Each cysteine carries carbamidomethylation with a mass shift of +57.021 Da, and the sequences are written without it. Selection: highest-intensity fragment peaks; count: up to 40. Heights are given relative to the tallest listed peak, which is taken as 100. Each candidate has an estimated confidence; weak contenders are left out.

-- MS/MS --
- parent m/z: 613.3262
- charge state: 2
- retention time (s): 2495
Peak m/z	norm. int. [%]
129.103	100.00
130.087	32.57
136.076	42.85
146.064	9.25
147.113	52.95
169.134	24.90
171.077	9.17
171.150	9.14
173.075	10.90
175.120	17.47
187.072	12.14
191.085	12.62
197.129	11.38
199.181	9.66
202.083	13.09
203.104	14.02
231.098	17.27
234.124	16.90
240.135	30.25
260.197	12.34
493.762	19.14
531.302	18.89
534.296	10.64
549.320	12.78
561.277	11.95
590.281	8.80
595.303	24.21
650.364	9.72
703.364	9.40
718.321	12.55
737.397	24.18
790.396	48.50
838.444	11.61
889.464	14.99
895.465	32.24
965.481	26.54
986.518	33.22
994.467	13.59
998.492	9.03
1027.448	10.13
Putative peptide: (pyro)-QKPVSLEQGEK (secure, 99%)
Monoisotopic mass: 1224.6350 Da; Mass error: +2.3 ppm; Explained intensity: 43%; Backbone bonds with an ion: 6 of 10; Protein match: Cdc42 homolog (101742319, A0A8R2AXP0); Neutral mass: 1224.638 Da; Order taken from the database: Q1-K2, E7-E10
Fragment annotation: 129.10 = y1-H2O, 130.09 = y1-NH3, 147.11 = y1, 240.14 = b2, 493.76 = y9++, 590.28 = y5, 703.36 = y6, 790.40 = y7, 889.46 = y8, 986.52 = y9
Probable co-eluting peptide: SGGEGTSTVQFR [z=2] - 175.12 = y1, 202.08 = b3, 650.36 = y5, 737.40 = y6, 838.44 = y7, 895.47 = y8

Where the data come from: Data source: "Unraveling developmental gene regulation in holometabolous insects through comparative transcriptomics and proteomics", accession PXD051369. The sample was sourced from Bombyx mori. Experimental condition: material: whole animal; time: pupa, day 3 post-pupation; stage: pupa. The protease here was trypsin. Fragmentation was carried out by HCD, with Orbitrap Exploris 480 as the instrument.